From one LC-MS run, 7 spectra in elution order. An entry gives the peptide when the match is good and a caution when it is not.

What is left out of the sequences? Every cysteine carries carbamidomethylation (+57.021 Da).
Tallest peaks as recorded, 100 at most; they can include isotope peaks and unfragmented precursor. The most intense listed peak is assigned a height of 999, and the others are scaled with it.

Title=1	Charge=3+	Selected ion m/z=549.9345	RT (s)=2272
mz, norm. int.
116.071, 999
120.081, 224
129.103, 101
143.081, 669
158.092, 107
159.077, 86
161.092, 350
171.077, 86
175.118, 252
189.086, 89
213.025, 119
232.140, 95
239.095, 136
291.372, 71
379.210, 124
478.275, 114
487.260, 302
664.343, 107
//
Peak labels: 175.118 is y1+, 232.140 is y2+, 379.210 is y3+, 478.275 is y4+, 664.343 is y6+, 189.086 is b2+, 158.092 is y1-NH3+, 171.077 is b2-H2O+, 161.092 is a2+, 120.081 is imm(F)
Proposed peptide: STGDSHREIGEVFGR picked at isotope +1 - probable, 90%
Calculated mass: 1645.7808 Da; Share of listed intensity explained: 38%

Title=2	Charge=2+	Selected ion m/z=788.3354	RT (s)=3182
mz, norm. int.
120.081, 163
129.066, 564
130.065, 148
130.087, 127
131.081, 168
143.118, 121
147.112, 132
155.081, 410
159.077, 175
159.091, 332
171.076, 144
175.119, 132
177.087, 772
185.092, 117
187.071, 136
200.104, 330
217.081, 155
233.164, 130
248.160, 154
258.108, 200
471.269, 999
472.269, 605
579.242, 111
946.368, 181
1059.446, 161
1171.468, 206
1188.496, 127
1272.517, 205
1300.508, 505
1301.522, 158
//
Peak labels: 177.087 is y2+, 946.368 is y9+, 1059.446 is y10+, 1188.496 is y11+, 129.066 is b2+, 200.104 is b3+, 1171.468 is b12+, 1300.508 is b13+, 159.077 is y2-H2O+, 1272.517 is a13+, 217.081 is SE internal, 1301.522 is b13+ isotope
Proposed peptide: AGASTELDTSSEEVSA with a sodium ion in place of a proton (+21.982 Da); the site is not settled - probable, 90%

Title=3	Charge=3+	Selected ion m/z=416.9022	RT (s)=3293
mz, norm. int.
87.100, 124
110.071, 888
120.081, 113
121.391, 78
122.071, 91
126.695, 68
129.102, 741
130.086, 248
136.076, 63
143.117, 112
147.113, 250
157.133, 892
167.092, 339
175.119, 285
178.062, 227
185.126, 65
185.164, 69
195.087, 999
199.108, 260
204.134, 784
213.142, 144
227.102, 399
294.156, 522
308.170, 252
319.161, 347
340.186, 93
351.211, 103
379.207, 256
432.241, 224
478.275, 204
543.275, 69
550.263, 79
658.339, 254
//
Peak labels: 147.113 is y1+, 204.134 is y2+, 319.161 is y3+, 432.241 is y4+, 658.339 is y6+, 185.126 is b2+, 379.207 is b4+, 478.275 is b5+, 129.102 is y1-H2O+, 130.086 is y1-NH3+, 543.275 is y5-H2O+, 157.133 is a2+, 351.211 is a4+, 167.092 is GH-CO internal, 195.087 is GH internal, 199.108 is PE-CO internal, 227.102 is PE internal, 294.156 is GHV internal, 308.170 is IGH internal, 340.186 is LPE internal, 110.071 is imm(H)
Proposed peptide: AIGHVLPELN[+0.9840]GK - secure, 99%
Calculated mass: 1247.6874 Da; Share of listed intensity explained: 85%

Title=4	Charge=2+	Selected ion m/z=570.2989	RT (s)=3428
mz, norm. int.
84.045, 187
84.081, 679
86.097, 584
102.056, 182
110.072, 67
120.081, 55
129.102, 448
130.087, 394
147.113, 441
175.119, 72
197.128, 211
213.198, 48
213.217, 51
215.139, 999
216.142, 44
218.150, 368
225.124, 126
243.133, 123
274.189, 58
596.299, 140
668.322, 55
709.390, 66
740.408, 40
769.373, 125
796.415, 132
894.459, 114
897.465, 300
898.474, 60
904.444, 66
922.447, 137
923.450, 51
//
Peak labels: 147.113 is y1+, 218.150 is y2+, 596.299 is y6+, 709.390 is y7+, 796.415 is y8+, 897.465 is y9+, 243.133 is b2+, 922.447 is b9+, 129.102 is y1-H2O+, 130.087 is y1-NH3+, 225.124 is b2-H2O+, 904.444 is b9-H2O+, 102.056 is a1+, 215.139 is a2+, 894.459 is a9+, 84.045 is imm(E-H2O), 84.081 is imm(K-NH3), 86.097 is imm(L/I), 216.142 is a2+ isotope, 898.474 is y9+ isotope, 923.450 is b9+ isotope
Proposed peptide: ELTSLGLGEAK + a sodium ion in place of a proton (+21.982 Da) (site open) - probable, 90%

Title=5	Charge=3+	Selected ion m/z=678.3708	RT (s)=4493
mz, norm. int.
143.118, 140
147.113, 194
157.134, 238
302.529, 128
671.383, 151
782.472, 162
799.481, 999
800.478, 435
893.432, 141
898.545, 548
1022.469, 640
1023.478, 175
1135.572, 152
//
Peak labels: 147.113 is y1+, 799.481 is y7+, 898.545 is y8+, 893.432 is b9+, 1022.469 is b10+, 1135.572 is b11+, 800.478 is y7+ isotope, 1023.478 is b10+ isotope
Proposed peptide: GTLGINSEVEIVGLRPTQK with a sodium ion in place of a proton (+21.982 Da) (unlocalised) - uncertain, 40%

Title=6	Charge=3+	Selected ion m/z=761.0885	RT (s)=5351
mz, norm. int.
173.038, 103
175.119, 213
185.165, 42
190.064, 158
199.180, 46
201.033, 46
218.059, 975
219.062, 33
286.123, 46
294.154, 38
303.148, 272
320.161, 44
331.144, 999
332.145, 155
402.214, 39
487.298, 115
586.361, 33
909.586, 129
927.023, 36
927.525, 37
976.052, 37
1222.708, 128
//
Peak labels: 175.119 is y1+, 487.298 is y5+, 586.361 is y6+, 909.586 is y9+, 1222.708 is y12+, 976.052 is y19++, 218.059 is b2+, 331.144 is b3+, 190.064 is a2+, 303.148 is a3+, 320.161 is VGY internal, 219.062 is b2+ isotope, 332.145 is b3+ isotope
Proposed peptide: CGIVGYVGPRPSEPILVAGLAR - probable, 90%
Calculated mass: 2280.2413 Da; Share of listed intensity explained: 88%

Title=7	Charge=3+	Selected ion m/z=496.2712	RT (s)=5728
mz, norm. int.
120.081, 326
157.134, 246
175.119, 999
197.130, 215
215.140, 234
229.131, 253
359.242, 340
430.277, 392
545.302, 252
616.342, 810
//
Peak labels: 175.119 is y1+, 359.242 is y3+, 430.277 is y4+, 545.302 is y5+, 616.342 is y6+, 229.131 is y2-NH3+, 215.140 is a2+
Proposed peptide: ELGTLDGAIADAIAR picked at isotope +1 - probable, 90%
Calculated mass: 1484.7835 Da; Share of listed intensity explained: 81%

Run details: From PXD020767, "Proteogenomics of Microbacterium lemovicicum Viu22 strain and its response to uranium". Sampled organism(s): Microbacterium sp. LEw-1055. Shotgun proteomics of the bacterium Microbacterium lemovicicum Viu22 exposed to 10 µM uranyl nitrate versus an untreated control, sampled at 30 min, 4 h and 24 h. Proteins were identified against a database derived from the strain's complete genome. Sample conditions: strain: Viu22. enzyme=trypsin. Measured on Q Exactive HF.